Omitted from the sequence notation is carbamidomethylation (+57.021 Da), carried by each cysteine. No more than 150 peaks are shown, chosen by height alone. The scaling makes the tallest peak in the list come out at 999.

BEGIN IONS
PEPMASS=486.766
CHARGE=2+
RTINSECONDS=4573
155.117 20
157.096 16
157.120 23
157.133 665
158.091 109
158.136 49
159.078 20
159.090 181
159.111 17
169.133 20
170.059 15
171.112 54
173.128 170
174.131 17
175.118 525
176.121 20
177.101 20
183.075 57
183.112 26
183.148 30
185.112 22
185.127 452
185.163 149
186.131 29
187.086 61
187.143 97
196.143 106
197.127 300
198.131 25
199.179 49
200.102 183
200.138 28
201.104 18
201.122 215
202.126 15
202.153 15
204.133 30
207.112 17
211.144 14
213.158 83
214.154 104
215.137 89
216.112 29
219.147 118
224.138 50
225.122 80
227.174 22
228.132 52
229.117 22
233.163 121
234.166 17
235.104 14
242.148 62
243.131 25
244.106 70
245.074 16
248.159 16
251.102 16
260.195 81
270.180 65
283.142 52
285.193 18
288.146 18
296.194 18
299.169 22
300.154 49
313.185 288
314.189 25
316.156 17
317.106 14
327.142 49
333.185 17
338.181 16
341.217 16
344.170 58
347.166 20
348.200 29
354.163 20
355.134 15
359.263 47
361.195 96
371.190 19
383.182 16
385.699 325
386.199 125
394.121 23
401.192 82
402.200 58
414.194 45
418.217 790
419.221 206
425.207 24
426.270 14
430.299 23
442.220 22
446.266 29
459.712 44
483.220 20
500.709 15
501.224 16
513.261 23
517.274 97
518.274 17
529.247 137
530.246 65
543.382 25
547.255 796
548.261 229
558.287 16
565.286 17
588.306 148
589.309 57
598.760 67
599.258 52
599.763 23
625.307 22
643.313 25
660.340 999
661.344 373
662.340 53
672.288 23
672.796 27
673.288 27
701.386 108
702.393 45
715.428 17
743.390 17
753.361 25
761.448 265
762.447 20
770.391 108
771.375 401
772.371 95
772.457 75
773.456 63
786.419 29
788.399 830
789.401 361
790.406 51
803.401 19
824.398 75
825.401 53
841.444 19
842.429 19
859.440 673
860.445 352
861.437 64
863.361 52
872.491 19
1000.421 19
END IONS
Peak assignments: no ion series assigned
Suggested sequence: not identified
Precursor neutral mass: 971.517 Da

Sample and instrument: Peptides were produced with trypsin as the protease. Spectrometer: Q Exactive.